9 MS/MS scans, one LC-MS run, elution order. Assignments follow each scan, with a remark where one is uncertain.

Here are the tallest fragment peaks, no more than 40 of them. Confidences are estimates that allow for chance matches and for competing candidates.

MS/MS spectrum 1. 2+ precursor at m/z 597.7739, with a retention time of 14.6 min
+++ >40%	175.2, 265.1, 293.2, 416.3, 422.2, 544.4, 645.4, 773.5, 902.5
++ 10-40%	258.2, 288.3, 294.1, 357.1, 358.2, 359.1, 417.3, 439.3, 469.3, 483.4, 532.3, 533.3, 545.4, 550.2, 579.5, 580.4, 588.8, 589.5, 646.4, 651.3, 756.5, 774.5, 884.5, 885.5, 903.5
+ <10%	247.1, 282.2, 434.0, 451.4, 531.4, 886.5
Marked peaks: y1 at 175.2, a2 at 265.1, y2 at 288.3, b2 at 293.2, y3 at 416.3, y3 isotope at 417.3, b3 at 422.2, b4-H2O at 532.3, y4 at 544.4, y4 isotope at 545.4, b4 at 550.2, precursor-H2O++ at 588.8, y5 at 645.4, y5 isotope at 646.4, b5 at 651.3, y6-NH3 at 756.5, y6 at 773.5, y6 isotope at 774.5, y7-H2O at 884.5, y7-NH3 at 885.5, y7-NH3 isotope at 886.5, y7 at 902.5, y7 isotope at 903.5
Best candidate: M(+31.99)EEQTQQIR
Estimated confidence: 85%
PTMs: dioxidation on M1
Elemental formula: C46H79N15O20S
Observed mass: 1193.533 Da
Order not shown by the fragments: M1-E2

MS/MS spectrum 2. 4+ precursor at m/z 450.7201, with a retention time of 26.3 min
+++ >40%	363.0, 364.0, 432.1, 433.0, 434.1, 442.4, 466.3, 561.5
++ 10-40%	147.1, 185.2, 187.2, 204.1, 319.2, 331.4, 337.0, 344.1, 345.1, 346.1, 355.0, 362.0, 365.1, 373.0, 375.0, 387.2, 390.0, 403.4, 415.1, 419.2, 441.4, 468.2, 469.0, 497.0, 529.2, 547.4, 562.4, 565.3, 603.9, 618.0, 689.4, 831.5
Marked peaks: y1 at 147.1, y2-NH3 at 187.2, y2 at 204.1, y3 at 319.2, y8++ at 433.0, y4 at 466.3, b7++ at 468.2, b8++ at 497.0, b9++ at 561.5, y5 at 565.3, b10++ at 618.0, y14++ at 831.5
Best candidate: HVRM(+15.99)EHEGEIVFDGK picked at isotope +1
Estimated confidence: 99%
PTMs: oxidation on M4
Elemental formula: C77H119N23O25S
Observed mass: 1798.851 Da (M+1 peak)
Order not shown by the fragments: V2-E7

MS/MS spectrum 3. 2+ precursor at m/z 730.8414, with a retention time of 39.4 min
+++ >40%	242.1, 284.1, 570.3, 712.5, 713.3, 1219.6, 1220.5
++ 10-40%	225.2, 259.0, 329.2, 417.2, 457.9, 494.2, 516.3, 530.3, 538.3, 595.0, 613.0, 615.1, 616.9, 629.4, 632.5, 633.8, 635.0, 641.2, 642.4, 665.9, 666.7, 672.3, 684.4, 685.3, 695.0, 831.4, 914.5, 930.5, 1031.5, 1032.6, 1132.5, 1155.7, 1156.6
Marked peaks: b2-NH3 at 225.2, b2 at 242.1, b3 at 329.2, y8++ at 516.3, y4 at 570.3, y5 at 684.4, y5 isotope at 685.3, y6 at 831.4, y7 at 930.5, y8 at 1031.5, y8 isotope at 1032.6, y9 at 1132.5, y10 at 1219.6, y10 isotope at 1220.5
Best candidate: LQSTTVM(+15.99)NPYM(+31.99)K
Estimated confidence: 85%
PTMs: oxidation on M7 and dioxidation on M11
Elemental formula: C61H101N15O22S2
Observed mass: 1459.668 Da
Order not shown by the fragments: L1-Q2, P9-K12

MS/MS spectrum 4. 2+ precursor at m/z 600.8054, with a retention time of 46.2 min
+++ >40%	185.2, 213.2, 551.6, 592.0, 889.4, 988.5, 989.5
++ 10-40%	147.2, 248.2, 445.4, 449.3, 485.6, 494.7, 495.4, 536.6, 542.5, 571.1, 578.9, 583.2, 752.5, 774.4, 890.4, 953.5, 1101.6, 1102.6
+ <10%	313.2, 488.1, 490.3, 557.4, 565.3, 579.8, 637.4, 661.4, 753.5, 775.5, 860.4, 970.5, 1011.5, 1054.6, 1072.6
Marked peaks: y1 at 147.2, a2 at 185.2, b2 at 213.2, y2 at 248.2, y7++ at 445.4, b4 at 449.3, y8++ at 494.7, y9-H2O++ at 542.5, y9++ at 551.6, precursor-H2O++ at 592.0, y6 at 752.5, y6 isotope at 753.5, y7 at 889.4, y7 isotope at 890.4, b8 at 953.5, y8-H2O at 970.5, y8 at 988.5, y8 isotope at 989.5, b9 at 1054.6, y9 at 1101.6, y9 isotope at 1102.6
Best candidate: VLVDHFGYTK, carrying a sodium ion in place of a proton (+21.982 Da) at an undetermined site
Estimated confidence: 90%
Observed mass: 1199.596 Da

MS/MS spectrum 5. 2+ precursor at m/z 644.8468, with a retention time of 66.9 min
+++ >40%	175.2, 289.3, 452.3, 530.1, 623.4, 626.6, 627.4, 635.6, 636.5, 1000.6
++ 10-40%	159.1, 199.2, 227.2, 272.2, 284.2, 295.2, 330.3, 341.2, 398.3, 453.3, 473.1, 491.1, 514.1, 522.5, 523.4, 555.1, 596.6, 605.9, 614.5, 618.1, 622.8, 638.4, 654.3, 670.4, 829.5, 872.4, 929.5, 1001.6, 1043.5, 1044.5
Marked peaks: nothing assigned
Best candidate: no reliable match
Observed mass: 1287.679 Da

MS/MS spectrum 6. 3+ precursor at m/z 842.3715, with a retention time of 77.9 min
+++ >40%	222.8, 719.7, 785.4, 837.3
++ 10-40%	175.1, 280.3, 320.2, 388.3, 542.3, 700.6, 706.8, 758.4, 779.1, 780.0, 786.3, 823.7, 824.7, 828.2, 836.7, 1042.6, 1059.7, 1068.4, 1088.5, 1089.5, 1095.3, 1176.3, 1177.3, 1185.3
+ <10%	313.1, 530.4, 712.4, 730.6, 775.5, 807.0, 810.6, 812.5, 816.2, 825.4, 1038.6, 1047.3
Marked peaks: y1 at 175.1, y3++ at 222.8, y4++ at 280.3, b3 at 320.2, y6++ at 388.3, y9++ at 530.4, y4-NH3 at 542.3, y12++ at 719.7, y6-NH3 at 758.4, y6 at 775.5, y20+++ at 785.4, y21+++ at 823.7, precursor-H2O+++ at 836.7, y9-NH3 at 1042.6, y9 at 1059.7, y18++ at 1068.4, b10 at 1088.5, b10 isotope at 1089.5, b21++ at 1176.3
Best candidate: GDFANANNFDNTYGQVSEDLRR + a sodium ion in place of a proton (+21.982 Da) (site open)
Estimated confidence: 40%
Observed mass: 2524.093 Da

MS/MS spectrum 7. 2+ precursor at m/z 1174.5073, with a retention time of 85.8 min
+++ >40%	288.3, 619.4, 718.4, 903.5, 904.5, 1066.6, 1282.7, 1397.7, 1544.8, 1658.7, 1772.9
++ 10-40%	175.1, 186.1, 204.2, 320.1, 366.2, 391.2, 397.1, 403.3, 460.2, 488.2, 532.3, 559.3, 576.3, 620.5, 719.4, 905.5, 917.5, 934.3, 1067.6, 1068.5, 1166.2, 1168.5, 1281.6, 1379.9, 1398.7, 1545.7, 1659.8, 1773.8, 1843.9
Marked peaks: y1 at 175.1, y2 at 288.3, b3 at 320.1, b4 at 391.2, y3 at 403.3, b5-NH3 at 488.2, y4 at 532.3, b6-NH3 at 559.3, b6 at 576.3, y5 at 619.4, y5 isotope at 620.5, y6 at 718.4, y6 isotope at 719.4, y8 at 904.5, y8 isotope at 905.5, b10 at 1066.6, y9 at 1067.6, y9 isotope at 1068.5, y10 at 1168.5, b12 at 1281.6, y11 at 1282.7, y12 at 1397.7, y12 isotope at 1398.7, y13 at 1544.8, y13 isotope at 1545.7, y14 at 1658.7, y14 isotope at 1659.8, y15 at 1772.9, y15 isotope at 1773.8, y16 at 1843.9
Best candidate: GDFANANNFDNTYGQ(+0.98)VSEDLR
Estimated confidence: 90%
PTMs: deamidation on Q15
Elemental formula: C99H142N28O39
Observed mass: 2347.000 Da
Order not shown by the fragments: G1-F3, G14-Q15

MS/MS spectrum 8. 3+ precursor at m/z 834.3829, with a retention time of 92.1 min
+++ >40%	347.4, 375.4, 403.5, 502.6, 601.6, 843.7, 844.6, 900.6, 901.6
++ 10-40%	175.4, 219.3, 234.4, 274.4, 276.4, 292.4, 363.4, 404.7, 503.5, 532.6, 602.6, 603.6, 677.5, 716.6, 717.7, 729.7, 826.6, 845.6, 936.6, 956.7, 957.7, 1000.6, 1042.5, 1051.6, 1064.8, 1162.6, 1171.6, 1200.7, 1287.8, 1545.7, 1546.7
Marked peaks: y1 at 175.4, b2 at 219.3, y2 at 274.4, b3 at 276.4, a4 at 347.4, b4 at 375.4, y3 at 403.5, y3 isotope at 404.7, y4 at 502.6, y4 isotope at 503.5, y5 at 601.6, y5 isotope at 602.6, b6 at 603.6, y6 at 729.7, y7 at 843.7, y7 isotope at 844.6, b9 at 936.6, y8 at 956.7, y8 isotope at 957.7, b18++ at 1000.6, b10 at 1051.6, y10 at 1200.7, y11 at 1287.8, b14 at 1545.7, b14 isotope at 1546.7
Best candidate: AM(+15.99)GVPMM(+31.99)GLDYSDEINQVVEVR
Estimated confidence: 50%
Other contenders: AM(+15.99)GVPM(+31.99)MGLDYSDEINQVVEVR (confidence 30%)
The doubt is over which residue is modified.
Observed mass: 2500.127 Da

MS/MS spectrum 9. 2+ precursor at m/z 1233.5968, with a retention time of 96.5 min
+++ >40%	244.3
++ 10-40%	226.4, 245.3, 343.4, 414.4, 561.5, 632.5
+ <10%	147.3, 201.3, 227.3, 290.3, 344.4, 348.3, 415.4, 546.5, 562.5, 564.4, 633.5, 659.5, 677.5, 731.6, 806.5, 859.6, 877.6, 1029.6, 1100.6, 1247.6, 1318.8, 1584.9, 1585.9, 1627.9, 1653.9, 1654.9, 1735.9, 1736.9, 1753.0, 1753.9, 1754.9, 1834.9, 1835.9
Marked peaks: y1 at 147.3, b2 at 201.3, y2-H2O at 226.4, y2 at 244.3, y3 at 343.4, b3 at 348.3, y4 at 414.4, y4 isotope at 415.4, b5-H2O at 546.5, y5 at 561.5, y5 isotope at 562.5, b5 at 564.4, y6 at 632.5, y6 isotope at 633.5, b6-H2O at 659.5, b6 at 677.5, y7 at 731.6, b7 at 806.5, b8-H2O at 859.6, b8 at 877.6, b14 at 1584.9, b14 isotope at 1585.9, b15 at 1735.9, b15 isotope at 1736.9, b16 at 1834.9, b16 isotope at 1835.9
Best candidate: SLFTDLEAENDVLHC[+47.9847]VAFAVPK
Estimated confidence: 35%
Observed mass: 2465.179 Da

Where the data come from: Sample details: material: plasma extracellular vesicles. The protease here was trypsin. Note that the data were acquired on Orbitrap Fusion Lumos with HCD fragmentation. Fragments were measured at unit resolution, so match them within 0.5 m/z.